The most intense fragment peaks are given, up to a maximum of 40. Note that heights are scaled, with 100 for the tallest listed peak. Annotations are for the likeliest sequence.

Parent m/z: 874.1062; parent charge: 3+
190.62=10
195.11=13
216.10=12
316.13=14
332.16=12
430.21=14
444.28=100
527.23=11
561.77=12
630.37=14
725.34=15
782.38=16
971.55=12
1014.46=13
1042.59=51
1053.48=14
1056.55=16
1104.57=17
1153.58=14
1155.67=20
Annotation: 444.28 [y4], 1042.59 [y9], 1155.67 [y10], 1104.57 [y20(2+)], 316.13 [b2], 630.37 [y5], 195.11 [PP internal], 971.55 [y8]
Best hit: WEPPPSTDSIMSHIADLLWPSLK [fairly high]
Mods: none; Error: -2.9 ppm; Intensity explained: 60%; Bonds covered: 7 of 22; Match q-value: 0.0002

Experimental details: In terms of species, the sample is from Mus musculus. The sample: material: inferior vena cava tissue; time: postoperative day 7. Cleaved with trypsin. Measurements were performed with Q Exactive HF as the instrument.